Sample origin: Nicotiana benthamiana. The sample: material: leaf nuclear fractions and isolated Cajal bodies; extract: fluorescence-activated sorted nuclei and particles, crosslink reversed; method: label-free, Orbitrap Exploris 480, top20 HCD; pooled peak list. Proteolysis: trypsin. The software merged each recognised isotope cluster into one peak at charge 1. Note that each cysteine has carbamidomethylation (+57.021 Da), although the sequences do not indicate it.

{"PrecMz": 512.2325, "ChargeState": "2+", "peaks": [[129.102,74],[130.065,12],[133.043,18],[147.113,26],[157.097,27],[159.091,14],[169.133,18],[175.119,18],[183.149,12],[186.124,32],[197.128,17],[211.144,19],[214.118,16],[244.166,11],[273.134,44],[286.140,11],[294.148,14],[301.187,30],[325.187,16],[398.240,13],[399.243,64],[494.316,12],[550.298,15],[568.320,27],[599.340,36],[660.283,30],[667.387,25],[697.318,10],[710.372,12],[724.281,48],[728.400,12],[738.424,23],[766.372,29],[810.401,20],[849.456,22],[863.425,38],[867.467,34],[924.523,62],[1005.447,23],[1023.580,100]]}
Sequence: CPSEGQAFK (probable, 90%)
Molecular formula: C43H66N12O15S
Calculated mass: 1022.4491 Da
Precursor mass error: +1.3 ppm
Intensity explained: 18%
Bonds covered: 4 of 8
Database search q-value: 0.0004
Residues the ladder does not order: S3-E4, G5-F8
Matched peaks:
129.102 → y1-H2O
133.043 → a1
147.113 → y1
550.298 → y5
766.372 → y7
863.425 → y8